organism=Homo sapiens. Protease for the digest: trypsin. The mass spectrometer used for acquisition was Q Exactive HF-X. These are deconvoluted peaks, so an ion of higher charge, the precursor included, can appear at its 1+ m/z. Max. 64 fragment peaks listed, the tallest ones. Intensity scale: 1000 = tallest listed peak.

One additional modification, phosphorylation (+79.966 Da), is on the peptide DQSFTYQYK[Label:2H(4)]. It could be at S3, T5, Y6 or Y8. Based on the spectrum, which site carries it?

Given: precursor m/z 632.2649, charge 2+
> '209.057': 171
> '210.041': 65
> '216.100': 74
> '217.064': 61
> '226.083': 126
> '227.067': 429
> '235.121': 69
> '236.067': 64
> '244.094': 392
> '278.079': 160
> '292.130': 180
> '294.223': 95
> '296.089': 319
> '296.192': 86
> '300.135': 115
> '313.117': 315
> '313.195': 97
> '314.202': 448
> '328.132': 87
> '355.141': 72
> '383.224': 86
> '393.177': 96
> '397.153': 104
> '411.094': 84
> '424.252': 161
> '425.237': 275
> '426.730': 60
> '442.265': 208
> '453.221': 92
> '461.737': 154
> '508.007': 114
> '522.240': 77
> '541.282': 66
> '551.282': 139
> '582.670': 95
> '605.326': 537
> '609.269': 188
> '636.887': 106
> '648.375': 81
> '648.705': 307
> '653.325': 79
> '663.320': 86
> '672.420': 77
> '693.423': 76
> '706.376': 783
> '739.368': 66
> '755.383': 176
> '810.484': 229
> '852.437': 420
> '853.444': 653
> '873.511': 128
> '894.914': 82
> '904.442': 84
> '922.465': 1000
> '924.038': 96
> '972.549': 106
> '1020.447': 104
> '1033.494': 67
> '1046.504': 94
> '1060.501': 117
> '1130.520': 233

When tested against b3 at 411.094, y5 at 706.376 and y6 at 853.444, the placement at S3 holds and the placement at T5 does not. The signal assigned to y4 at 605.326, y5 at 706.376 and y6 at 853.444 is compatible with S3 and not with Y6. Modification at S3 explains y4 at 605.326, y5 at 706.376 and y6 at 853.444; modification at Y8 does not. S3 is the site: DQS[Phospho]FTYQYK[Label:2H(4)].

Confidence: firm, 99%
Annotated peaks: 922.465 y7-98, 706.376 y5, 853.444 y6, 605.326 y4, 314.202 y2, 227.067 b2-17, 244.094 b2, 313.117 b3-98, 425.237 y3-17, 442.265 y3, 292.130 int YQ, 424.252 y3-18, 461.737 y7-98^2+, 226.083 b2-18, 1020.447 y7, 393.177 int TYQ, 296.192 y2-18, 411.094 b3, 216.100 a2